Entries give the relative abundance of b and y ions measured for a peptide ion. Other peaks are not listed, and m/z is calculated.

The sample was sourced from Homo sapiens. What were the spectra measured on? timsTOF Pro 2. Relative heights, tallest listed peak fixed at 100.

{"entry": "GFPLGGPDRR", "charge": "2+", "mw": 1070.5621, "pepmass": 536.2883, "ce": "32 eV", "mz": [331.220,446.247,472.255,529.277,543.300,600.321,657.343,770.427,867.480,897.458], "intensity": [44,80,76,80,81,37,100,34,49,17], "assignment": ["y2","y3","b5","b6","y4","y5","y6","y7","y8","b9"]}

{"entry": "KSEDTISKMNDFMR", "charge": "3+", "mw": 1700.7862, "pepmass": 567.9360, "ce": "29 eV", "mz": [216.134,453.228,471.220,510.755,561.251,568.255,571.278,621.802,625.290,674.336,679.316,682.298,743.837,761.368,787.353,813.338,889.463,941.433,1028.465,1141.549], "intensity": [37,93,55,17,53,65,58,53,16,12,72,100,58,65,94,88,28,16,33,59], "assignment": ["b2","y3","y7++","b9++","b5","y4","y9++","y10++","b11++","b6","y11++","y5","y12++","b7","y13++","y6","b8","y7","y8","y9"]}

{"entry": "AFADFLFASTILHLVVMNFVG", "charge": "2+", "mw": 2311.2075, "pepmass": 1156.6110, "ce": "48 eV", "mz": [405.177,552.245,567.260,812.398,883.435,1429.787,1646.894,1647.893], "intensity": [15,76,100,59,15,15,55,36], "assignment": ["b4","b5","y5","b7","b8","y13","b15","y15"]}

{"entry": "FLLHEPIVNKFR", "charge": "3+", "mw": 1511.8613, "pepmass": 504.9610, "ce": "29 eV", "mz": [261.160,320.676,322.187,437.269,450.282,511.303,564.325,570.320,626.862,640.345,663.394,737.398,776.478,850.482,873.531,1002.573], "intensity": [18,36,61,55,30,35,100,18,36,69,55,21,17,41,96,31], "assignment": ["b2","b5++","y2","y7++","y3","b4","y4","y9++","y10++","b5","y5","b6","y6","b7","y7","y8"]}

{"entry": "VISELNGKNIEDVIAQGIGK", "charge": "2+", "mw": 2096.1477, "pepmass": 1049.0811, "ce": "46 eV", "mz": [374.240,502.298,656.361,686.420,785.488,1312.674,1441.801], "intensity": [78,22,100,47,47,53,22], "assignment": ["y4","y5","b6","y7","y8","b12","y14"]}

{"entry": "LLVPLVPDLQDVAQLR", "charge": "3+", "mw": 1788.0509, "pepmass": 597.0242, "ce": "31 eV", "mz": [227.175,288.203,326.244,416.262,423.297,487.299,529.285,536.381,577.812,586.367,627.346,635.449,701.394,829.453,942.537,1057.564,1154.616], "intensity": [50,48,35,44,40,51,31,66,53,37,18,10,100,50,27,34,29], "assignment": ["b2","y2","b3","y3","b4","y4","y9++","b5","y10++","y5","y11++","b6","y6","y7","y8","y9","y10"]}

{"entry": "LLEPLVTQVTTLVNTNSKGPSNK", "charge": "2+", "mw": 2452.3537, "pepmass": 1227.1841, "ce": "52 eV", "mz": [356.218,453.271,502.262,665.423,717.389,766.471,1046.522,1145.591,1308.777,1460.770], "intensity": [100,34,16,38,38,36,36,89,57,49], "assignment": ["b3","b4","y5","b6","y7","b7","y10","y11","b12","y14"]}

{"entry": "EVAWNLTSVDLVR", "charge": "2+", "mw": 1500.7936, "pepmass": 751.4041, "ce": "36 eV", "mz": [300.155,486.235,502.298,688.399,789.446,901.441,902.531,1016.573,1202.653,1273.690], "intensity": [60,81,32,32,33,36,33,100,14,14], "assignment": ["b3","b4","y4","y6","y7","b8","y8","y9","y10","y11"]}